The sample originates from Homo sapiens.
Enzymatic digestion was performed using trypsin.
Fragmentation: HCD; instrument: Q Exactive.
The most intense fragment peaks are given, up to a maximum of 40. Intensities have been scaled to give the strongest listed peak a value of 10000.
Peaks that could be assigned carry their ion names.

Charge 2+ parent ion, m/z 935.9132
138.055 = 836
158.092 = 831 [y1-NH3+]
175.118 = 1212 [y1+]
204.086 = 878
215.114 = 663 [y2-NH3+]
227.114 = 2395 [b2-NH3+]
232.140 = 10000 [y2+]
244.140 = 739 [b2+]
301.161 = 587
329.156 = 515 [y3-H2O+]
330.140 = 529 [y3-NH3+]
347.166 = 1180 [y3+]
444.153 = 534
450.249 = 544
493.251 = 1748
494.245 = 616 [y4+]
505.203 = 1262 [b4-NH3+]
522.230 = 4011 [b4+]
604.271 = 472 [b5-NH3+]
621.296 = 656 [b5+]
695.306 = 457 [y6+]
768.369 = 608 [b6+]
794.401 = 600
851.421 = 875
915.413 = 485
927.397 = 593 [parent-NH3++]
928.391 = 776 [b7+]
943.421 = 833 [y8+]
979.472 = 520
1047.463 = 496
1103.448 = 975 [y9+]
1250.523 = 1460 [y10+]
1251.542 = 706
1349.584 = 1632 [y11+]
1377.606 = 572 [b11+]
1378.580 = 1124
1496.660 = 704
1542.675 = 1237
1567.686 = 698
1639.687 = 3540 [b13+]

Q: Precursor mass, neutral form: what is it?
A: Applying (m/z − 1.00728) × 2 yields 1869.812 Da.

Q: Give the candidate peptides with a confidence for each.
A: SRYDVFC[Carbamidomethyl]FTSNFN[Deamidated]GR
Probability: 0.98

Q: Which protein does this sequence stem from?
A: Hyaluronan and proteoglycan link protein 1 (HAPLN1, P10915), residues 246 to 260.

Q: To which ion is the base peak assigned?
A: For m/z 232.140, the assignment is y2+: the last 2 residues (GR), charge 1+.

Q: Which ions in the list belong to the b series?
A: b2, b4, b5, b6, b7, b11 and b13.